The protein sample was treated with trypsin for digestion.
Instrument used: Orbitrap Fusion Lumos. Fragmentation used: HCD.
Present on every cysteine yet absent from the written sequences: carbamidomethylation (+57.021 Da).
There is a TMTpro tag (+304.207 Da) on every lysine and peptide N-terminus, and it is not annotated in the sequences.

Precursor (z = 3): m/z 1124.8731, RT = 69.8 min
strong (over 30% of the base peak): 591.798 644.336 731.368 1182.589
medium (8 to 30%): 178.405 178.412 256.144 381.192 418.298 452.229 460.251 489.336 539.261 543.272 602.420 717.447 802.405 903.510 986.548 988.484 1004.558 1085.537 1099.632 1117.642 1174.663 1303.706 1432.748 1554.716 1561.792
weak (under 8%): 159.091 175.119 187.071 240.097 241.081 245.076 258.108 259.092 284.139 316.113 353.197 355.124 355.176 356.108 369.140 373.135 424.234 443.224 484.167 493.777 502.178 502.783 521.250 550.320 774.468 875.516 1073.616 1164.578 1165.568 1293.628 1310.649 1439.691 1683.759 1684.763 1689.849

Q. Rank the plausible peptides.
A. LALDGETLGEEEQEDEQPPWASPSPTSR
Match confidence: secure, 99%
Runners-up: -

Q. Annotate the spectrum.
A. immonium W at 159.091 | y1 at 175.119 | internal GE at 187.071 | internal EQ-H2O at 240.097 | internal EE-H2O at 241.081 | internal ED at 245.076 | internal PW-CO at 256.144 | internal EQ at 258.108 | internal EE at 259.092 | internal PW at 284.139 | internal GEE at 316.113 | internal QED-H2O at 355.124 | internal PWA at 355.176 | internal QED at 373.135 | internal PPW at 381.192 | b1 at 418.298 | y4-NH3 at 443.224 | internal PPWA at 452.229 | y4 at 460.251 | b2 at 489.336 | internal EQED at 502.178 | internal PPWAS at 539.261 | y10(2+) at 543.272 | y11(2+) at 591.798 | b3 at 602.420 | y6 at 644.336 | b4 at 717.447 | y7 at 731.368 | b5 at 774.468 | y8 at 802.405 | a6 at 875.516 | b6 at 903.510 | b7-H2O at 986.548 | y9 at 988.484 | b7 at 1004.558 | y10 at 1085.537 | b8-H2O at 1099.632 | b8 at 1117.642 | y11-H2O at 1164.578 | y11-NH3 at 1165.568 | b9 at 1174.663 | y11 at 1182.589 | y12-NH3 at 1293.628 | b10 at 1303.706 | y12 at 1310.649 | b11 at 1432.748 | y13 at 1439.691 | y14 at 1554.716 | b12 at 1561.792 | y15 at 1683.759 | y15+i at 1684.763 | b13 at 1689.849

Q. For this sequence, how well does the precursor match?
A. The calculated m/z comes out at 1124.8728, for an error of +0.3 ppm.

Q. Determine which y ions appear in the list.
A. y1, y4, y6, y7, y8, y9, y10, y11, y12, y13, y14 and y15.

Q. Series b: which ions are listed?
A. b1, b2, b3, b4, b5, b6, b7, b8, b9, b10, b11, b12 and b13.